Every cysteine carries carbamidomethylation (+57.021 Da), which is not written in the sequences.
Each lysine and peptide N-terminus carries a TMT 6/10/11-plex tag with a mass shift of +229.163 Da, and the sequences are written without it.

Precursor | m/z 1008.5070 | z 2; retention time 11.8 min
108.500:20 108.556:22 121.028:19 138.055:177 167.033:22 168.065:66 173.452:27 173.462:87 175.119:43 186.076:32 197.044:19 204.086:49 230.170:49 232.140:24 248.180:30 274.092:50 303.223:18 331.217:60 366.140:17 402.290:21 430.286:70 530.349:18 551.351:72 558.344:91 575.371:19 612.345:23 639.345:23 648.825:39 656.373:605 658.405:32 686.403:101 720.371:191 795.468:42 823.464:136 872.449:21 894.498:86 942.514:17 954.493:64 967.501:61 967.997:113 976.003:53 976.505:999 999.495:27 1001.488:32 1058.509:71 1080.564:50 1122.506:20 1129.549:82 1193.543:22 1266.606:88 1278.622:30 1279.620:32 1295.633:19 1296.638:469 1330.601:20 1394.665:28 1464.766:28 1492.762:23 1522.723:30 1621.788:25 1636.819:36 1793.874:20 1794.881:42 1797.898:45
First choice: TVQQHAGETDPVTTM[Oxidation]R - firm
Elemental formula: C80[13C]4H139N24[15N]O30S; Mass error: +2.5 ppm; Intensity explained: 74%; Backbone bonds with an ion: 10 of 15; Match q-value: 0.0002; Protein: Hydroxyacylglutathione hydrolase, mitochondrial (HAGH, Q16775); Protein positions: 279-294; Organism: Homo sapiens; Neutral mass: 2014.999 Da; Stretches of unproven order: G7-E8, T9-D10, P11-V12, T13-M15
Fragment ions:
mz,ion
175.119,y1
230.170,tag ion
303.223,a1
331.217,b1
402.290,a2
430.286,b2
530.349,a3
558.344,b3
648.825,b10++
656.373,y6-CH4SO
658.405,a4
686.403,b4
720.371,y6
795.468,a5
823.464,b5
872.449,y8-CH4SO
894.498,b6
976.505,prec-CH4SO++
999.495,prec-H2O++
1001.488,y9-CH4SO
1058.509,y10-CH4SO
1080.564,b8
1122.506,y10
1129.549,y11-CH4SO
1193.543,y11
1266.606,y12-CH4SO
1278.622,b10-H2O
1279.620,b10-NH3
1296.638,b10
1330.601,y12
1394.665,y13-CH4SO
1464.766,a12
1492.762,b12
1522.723,y14-CH4SO
1621.788,y15-CH4SO

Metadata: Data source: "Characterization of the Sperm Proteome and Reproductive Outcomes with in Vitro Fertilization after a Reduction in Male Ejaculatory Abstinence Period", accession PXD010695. Derived from Homo sapiens. Conditions of this sample: material: sperm from semen; clinical group: normal. The proteins were cleaved with trypsin. Mass spectrometer Orbitrap Fusion, fragmentation HCD.